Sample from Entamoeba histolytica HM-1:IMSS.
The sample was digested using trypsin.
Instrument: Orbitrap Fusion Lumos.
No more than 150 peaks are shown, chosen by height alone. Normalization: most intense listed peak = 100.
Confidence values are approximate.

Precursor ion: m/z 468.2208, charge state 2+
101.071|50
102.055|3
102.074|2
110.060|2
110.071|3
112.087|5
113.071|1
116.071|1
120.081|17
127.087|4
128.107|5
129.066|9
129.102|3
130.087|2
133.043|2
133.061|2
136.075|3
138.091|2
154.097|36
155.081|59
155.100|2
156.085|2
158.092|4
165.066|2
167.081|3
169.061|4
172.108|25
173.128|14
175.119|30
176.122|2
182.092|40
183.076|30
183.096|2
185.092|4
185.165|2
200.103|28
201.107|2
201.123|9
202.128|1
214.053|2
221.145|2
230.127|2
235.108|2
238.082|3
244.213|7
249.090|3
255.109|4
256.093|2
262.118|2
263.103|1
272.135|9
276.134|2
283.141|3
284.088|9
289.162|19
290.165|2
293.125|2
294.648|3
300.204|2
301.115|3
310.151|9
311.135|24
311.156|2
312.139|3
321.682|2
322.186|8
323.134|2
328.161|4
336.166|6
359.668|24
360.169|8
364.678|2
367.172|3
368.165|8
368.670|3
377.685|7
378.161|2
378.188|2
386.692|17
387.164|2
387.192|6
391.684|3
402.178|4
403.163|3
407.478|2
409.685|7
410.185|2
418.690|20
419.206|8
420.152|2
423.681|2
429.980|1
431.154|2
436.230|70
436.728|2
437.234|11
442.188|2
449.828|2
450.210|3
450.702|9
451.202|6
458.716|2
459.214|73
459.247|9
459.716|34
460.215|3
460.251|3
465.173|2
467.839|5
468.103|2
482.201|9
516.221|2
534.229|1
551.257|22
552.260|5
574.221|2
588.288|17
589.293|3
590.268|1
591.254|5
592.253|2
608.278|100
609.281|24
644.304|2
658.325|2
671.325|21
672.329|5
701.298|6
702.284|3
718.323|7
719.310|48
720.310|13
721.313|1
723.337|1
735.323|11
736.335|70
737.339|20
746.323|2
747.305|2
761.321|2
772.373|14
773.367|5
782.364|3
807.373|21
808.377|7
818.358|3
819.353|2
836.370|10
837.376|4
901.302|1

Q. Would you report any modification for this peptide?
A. Modifications to report: none.

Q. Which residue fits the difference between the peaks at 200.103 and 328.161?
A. That is a gap of 128.058, so it matches glutamine (Q) (residue mass 128.059).

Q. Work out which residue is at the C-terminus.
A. R, that is, arginine.

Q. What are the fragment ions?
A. a1 = 101.071, a1 isotope = 102.074, Imm-R-NH3 = 112.087, Imm-F = 120.081, y1-NH3 = 158.092, a2 = 172.108, y1 = 175.119, y1 isotope = 176.122, b2-H2O = 182.092, b2-NH3 = 183.076, b2-H2O isotope = 183.096, b2 = 200.103, b2 isotope = 201.107, int(DF-CO) = 235.108, int(FN) = 262.118, int(DF) = 263.103, y2-NH3 = 272.135, y4 2+ = 276.134, y2 = 289.162, y2 isotope = 290.165, int(QGD) = 301.115, b3-H2O = 310.151, b3-NH3 = 311.135, b3-H2O isotope = 311.156, b3-NH3 isotope = 312.139, b3 = 328.161, y6-H2O 2+ = 359.668, y6-H2O 2+ isotope = 360.169, b4-H2O = 367.172, y3-NH3 = 419.206, y3 = 436.230, y3 isotope = 437.234, parent-H2O 2+ = 459.214, parent-H2O 2+ isotope = 459.716, parent-H2O 2+ 2nd isotope = 460.215, b5-H2O = 482.201, y4-NH3 = 534.229, y4 = 551.257, y4 isotope = 552.260, y5-H2O = 590.268, y5-NH3 = 591.254, y5-NH3 isotope = 592.253, y5 = 608.278, y5 isotope = 609.281, y6-H2O = 718.323, y6-NH3 = 719.310, y6-NH3 isotope = 720.310, y6-NH3 2nd isotope = 721.313, y6 = 736.335, y6 isotope = 737.339, b7 = 761.321, y7 = 807.373, y7 isotope = 808.377

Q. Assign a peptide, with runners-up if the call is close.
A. QAQGDFNR
Confidence: very high
Alternatives: none

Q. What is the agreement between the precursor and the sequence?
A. Calculation gives m/z 468.2201, hence an error of +1.4 ppm.

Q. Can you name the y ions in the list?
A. y1, y2, y3, y4, y5, y6 and y7.

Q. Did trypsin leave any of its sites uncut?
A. Zero missed sites.

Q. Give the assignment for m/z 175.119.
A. The peak at m/z 175.119 belongs to y1, i.e. the last residue (R), charge 1+.